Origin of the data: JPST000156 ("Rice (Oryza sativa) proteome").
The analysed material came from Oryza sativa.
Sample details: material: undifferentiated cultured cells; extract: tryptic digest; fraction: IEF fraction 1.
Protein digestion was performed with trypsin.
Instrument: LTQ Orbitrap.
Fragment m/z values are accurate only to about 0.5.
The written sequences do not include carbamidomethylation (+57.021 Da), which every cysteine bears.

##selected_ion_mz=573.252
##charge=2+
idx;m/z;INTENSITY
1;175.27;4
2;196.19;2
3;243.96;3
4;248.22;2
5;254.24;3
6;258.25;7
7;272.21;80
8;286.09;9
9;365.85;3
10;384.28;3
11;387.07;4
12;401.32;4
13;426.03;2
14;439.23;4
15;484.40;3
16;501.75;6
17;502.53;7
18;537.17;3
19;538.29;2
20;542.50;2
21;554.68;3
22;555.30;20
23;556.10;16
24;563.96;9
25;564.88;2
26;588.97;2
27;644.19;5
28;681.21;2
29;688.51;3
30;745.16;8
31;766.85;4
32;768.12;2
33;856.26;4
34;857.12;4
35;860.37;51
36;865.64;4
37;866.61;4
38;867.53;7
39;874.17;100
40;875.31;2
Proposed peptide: WVDGWDDPR
Assignment confidence: secure, 99%
Modified residues: none
Bonds covered: 5 of 8
Observed mass: 1144.489 Da
Interpreted peaks: y2 at 272.21, y3 at 387.07, y6 at 745.16, y7 at 860.37, b2 at 286.09, b3 at 401.32, b5 at 644.19, b7 at 874.17, b7-H2O at 856.26, precursor-H2O^2 at 563.96, b7+i at 875.31